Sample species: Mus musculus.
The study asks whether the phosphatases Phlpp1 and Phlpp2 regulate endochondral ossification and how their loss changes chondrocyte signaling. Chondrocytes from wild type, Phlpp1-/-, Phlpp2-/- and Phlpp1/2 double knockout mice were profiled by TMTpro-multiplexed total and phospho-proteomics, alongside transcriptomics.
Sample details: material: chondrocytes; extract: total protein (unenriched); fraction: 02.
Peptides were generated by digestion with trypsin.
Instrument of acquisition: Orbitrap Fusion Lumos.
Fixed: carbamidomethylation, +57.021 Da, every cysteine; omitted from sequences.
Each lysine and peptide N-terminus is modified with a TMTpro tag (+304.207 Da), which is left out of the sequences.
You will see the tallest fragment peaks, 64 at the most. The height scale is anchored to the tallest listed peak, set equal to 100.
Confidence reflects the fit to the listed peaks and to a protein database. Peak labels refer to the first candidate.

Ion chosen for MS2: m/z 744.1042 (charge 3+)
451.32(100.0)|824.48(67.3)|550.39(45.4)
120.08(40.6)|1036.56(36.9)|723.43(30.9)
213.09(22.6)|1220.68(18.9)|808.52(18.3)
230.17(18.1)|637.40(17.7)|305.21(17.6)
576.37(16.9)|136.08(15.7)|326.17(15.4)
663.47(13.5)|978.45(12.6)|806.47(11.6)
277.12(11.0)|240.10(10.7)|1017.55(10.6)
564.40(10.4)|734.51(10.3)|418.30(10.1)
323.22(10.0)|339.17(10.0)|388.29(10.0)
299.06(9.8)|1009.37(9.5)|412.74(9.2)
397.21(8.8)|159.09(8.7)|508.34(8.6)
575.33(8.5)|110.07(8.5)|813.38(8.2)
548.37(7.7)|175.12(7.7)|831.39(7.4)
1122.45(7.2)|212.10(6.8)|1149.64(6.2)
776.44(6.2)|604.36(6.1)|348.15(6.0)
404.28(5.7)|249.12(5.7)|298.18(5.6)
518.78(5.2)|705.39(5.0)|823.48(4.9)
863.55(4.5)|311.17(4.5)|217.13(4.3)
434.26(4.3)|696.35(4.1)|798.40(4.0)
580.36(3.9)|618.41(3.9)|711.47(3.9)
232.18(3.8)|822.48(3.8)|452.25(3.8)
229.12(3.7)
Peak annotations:
451.32,y1 +K
550.39,y2 +V
663.47,y3 +I
734.51,y4 +A
863.55,y5 +E
576.37,b3 +TGL
723.43,b4 +F
824.48,b5 +T
1036.56,b7 +PD
1149.64,b8 +L
1220.68,b9 +A
806.47,b5-H2O
548.37,a3
213.09,int PD
229.12,int DL
249.12,int FT
277.12,int FE
326.17,int PDL
348.15,int AFE
397.21,int PDLA
120.08,imm F
305.21,cleaved tag
Rank 1: TGLFTPDLAFEAIVK
Chance of being right: 99%
Alternative assignments: none in contention
Calculated monoisotopic mass: 2229.2906 Da
Precursor error: +0.1 ppm
Explained intensity: 60%
Bond coverage: 11 of 14
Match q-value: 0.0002
Precursor neutral mass: 2229.291 Da
Residues whose order the peaks leave open: T1-L3, P6-D7